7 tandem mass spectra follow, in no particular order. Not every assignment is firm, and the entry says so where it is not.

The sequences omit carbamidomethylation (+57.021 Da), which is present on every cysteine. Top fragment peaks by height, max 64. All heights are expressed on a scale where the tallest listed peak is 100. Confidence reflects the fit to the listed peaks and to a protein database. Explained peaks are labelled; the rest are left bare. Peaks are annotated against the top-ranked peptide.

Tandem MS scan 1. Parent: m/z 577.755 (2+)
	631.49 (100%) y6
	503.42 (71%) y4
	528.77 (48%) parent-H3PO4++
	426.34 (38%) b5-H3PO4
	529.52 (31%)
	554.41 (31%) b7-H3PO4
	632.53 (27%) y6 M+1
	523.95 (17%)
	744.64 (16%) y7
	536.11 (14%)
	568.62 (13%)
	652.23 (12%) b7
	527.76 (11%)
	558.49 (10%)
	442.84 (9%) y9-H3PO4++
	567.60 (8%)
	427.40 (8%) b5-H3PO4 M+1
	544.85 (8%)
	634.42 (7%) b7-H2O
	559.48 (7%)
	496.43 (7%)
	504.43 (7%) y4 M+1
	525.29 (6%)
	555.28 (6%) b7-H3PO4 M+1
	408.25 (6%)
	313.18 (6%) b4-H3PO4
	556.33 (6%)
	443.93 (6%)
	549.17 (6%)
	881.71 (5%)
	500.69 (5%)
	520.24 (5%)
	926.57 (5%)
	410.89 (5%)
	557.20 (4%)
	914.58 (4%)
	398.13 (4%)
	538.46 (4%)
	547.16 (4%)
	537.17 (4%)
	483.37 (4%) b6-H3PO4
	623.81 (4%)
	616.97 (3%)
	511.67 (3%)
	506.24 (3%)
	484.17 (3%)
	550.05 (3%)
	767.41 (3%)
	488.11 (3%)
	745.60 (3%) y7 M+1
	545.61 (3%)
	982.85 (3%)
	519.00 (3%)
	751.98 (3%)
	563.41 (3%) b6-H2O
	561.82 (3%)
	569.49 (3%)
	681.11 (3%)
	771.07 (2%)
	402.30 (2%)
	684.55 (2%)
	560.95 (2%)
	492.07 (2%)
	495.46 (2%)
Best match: TAS[Phospho]AIGAPCAR, 0.85; T[Phospho]ASAIGAPCAR, 0.10
These differ only in where the modification sits.
Matched intensity: 60% | Measured neutral mass: 1153.495 Da | Order not fixed by the main ion series: T1-A4, G6-A7, P8-R11

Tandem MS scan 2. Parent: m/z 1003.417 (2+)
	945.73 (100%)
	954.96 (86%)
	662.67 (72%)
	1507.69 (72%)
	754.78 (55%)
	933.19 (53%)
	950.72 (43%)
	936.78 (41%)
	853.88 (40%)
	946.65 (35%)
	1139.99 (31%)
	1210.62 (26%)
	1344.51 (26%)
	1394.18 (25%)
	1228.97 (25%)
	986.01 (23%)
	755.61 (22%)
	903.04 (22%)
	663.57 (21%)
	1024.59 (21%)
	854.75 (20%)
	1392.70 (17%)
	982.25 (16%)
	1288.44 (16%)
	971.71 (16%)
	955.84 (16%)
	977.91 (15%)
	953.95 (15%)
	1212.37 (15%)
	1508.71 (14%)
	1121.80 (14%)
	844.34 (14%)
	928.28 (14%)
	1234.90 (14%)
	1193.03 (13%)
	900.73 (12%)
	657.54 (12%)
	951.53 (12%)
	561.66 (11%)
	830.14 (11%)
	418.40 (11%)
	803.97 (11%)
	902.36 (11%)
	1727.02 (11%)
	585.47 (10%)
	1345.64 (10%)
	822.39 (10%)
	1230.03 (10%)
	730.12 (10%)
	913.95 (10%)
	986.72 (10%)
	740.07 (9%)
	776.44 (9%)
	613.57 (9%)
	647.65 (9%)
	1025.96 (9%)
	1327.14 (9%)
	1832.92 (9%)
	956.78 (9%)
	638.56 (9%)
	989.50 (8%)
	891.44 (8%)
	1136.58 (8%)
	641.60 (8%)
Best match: unassigned
Measured neutral mass: 2004.819 Da

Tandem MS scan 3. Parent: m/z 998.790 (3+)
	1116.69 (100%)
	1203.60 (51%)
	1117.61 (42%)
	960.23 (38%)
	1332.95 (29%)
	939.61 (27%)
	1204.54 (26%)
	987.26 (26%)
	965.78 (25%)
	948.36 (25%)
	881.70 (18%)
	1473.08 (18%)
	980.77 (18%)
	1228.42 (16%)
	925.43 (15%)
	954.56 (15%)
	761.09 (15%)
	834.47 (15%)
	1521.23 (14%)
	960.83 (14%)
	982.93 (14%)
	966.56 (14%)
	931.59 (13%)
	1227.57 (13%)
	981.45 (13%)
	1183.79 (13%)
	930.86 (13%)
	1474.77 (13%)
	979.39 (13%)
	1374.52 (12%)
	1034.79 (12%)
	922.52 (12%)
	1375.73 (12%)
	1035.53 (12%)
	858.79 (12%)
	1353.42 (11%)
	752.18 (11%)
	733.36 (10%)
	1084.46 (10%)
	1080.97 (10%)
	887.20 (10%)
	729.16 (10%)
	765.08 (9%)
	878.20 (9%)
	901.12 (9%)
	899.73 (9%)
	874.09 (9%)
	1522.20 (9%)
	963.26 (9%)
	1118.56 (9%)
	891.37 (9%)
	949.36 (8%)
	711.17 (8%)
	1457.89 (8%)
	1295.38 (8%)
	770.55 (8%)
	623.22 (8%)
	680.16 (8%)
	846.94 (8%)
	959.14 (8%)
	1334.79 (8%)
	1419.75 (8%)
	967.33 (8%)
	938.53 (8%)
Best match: no peptide assigned
Measured neutral mass: 2993.348 Da

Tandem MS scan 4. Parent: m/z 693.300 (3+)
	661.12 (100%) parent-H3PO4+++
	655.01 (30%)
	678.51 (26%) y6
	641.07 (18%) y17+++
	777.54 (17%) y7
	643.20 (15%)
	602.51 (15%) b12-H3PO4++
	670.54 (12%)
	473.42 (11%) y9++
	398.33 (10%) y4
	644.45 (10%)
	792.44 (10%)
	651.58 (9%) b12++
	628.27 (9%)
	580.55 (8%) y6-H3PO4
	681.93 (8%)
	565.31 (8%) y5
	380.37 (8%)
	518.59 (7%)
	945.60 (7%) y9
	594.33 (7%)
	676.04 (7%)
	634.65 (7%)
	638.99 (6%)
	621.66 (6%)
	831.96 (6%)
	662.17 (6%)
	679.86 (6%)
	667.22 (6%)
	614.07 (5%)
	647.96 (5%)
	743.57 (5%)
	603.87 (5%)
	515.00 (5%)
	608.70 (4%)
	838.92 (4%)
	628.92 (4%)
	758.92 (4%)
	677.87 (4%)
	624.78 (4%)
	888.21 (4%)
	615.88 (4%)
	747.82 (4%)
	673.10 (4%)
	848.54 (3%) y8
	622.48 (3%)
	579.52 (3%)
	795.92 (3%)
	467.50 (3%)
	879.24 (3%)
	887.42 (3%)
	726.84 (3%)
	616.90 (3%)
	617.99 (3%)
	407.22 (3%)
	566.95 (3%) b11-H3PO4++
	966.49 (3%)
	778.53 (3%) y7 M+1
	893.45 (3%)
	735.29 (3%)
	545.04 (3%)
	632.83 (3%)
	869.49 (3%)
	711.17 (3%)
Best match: ASEQNQHGNS[Phospho]PAVLS[Phospho]PPGK, 0.90; AS[Phospho]EQNQHGNSPAVLS[Phospho]PPGK, 0.10
These differ only in where the modification sits.
Matched intensity: 46% | Measured neutral mass: 2076.878 Da | Order not fixed by the main ion series: A1-S2, E3-S10, P16-K19

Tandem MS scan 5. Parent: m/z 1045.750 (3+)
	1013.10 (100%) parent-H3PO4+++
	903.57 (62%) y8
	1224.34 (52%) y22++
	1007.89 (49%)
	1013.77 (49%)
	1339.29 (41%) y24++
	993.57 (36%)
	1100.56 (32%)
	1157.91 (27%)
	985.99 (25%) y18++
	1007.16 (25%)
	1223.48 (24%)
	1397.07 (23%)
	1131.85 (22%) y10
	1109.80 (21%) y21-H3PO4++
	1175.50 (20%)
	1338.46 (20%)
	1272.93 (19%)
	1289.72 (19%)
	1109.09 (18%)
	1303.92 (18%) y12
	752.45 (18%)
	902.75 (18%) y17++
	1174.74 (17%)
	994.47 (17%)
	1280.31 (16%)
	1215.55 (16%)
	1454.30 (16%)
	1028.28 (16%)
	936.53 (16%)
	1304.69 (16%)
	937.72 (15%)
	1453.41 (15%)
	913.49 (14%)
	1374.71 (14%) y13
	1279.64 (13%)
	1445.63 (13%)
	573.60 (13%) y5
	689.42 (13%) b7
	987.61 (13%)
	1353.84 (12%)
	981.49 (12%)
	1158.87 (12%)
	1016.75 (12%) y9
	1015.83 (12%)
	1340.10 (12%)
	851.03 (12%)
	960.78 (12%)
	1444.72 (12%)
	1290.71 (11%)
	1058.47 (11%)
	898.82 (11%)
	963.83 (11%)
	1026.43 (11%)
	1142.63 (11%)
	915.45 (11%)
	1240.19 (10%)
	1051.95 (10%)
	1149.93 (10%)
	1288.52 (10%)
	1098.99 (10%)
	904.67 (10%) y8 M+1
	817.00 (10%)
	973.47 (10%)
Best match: SAANDTEMDDDS[Phospho]GN[Deamidated]EKAGDDLSQDEIGVR, 0.75; SAAN[Deamidated]DTEMDDDS[Phospho]GNEKAGDDLSQDEIGVR, 0.10; SAANDTEMDDDS[Phospho]GNEKAGDDLSQ[Deamidated]DEIGVR, 0.05
These differ only in where the modification sits.
Measured neutral mass: 3134.228 Da

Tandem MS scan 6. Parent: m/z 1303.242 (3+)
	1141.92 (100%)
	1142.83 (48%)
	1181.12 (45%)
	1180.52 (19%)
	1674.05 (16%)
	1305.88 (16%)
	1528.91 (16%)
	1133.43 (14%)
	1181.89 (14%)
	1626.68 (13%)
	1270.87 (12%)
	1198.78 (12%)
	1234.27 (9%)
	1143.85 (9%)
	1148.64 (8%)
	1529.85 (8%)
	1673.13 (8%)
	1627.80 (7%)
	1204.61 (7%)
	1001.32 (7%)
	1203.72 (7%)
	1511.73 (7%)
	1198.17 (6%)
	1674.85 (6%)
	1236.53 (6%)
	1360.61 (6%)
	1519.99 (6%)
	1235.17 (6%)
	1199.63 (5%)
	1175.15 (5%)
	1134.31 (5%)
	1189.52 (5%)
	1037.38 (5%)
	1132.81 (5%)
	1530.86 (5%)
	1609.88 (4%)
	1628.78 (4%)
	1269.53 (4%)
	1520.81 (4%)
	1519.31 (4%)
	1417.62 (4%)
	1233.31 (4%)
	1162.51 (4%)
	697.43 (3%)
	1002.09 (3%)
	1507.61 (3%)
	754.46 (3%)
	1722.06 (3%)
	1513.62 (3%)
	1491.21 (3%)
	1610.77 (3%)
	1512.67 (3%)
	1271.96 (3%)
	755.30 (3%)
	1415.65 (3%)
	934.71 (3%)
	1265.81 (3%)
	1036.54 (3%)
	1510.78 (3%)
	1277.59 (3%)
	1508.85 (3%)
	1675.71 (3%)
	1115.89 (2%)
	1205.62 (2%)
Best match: unidentified
Measured neutral mass: 3906.704 Da

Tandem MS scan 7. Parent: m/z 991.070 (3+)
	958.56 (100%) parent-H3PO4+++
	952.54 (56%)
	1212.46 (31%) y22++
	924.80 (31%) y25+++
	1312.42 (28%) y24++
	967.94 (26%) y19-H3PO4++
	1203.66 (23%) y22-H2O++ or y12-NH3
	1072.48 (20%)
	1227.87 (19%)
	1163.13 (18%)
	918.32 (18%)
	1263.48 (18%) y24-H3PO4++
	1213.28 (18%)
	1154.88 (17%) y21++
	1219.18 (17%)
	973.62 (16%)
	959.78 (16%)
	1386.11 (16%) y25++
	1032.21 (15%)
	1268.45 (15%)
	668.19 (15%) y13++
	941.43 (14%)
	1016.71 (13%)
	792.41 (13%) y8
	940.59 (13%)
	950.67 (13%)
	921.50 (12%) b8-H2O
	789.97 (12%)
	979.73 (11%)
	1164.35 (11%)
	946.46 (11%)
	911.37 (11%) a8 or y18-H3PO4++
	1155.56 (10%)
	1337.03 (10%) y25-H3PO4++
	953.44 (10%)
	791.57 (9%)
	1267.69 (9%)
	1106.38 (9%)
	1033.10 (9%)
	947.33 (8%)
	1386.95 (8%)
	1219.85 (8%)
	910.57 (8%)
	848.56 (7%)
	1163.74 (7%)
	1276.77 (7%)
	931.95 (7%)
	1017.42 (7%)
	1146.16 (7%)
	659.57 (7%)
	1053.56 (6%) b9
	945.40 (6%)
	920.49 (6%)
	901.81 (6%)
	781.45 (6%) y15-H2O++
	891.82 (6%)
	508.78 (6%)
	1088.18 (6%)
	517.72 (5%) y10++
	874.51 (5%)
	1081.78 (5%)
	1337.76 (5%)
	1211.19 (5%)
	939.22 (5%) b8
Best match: LSFAEDFENGS[Phospho]DEDDGENKSSGTGN[Deamidated]LR, 0.75; LSFAEDFENGS[Phospho]DEDDGEN[Deamidated]KSSGTGNLR, 0.15; LSFAEDFEN[Deamidated]GS[Phospho]DEDDGENKSSGTGNLR, 0.05
These differ only in where the modification sits.
Measured neutral mass: 2970.188 Da

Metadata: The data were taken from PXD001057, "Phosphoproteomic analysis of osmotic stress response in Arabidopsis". Origin (species): Arabidopsis thaliana. The instrument in this experiment was LTQ Orbitrap. Fragments were measured at unit resolution, so match them within 0.5 m/z.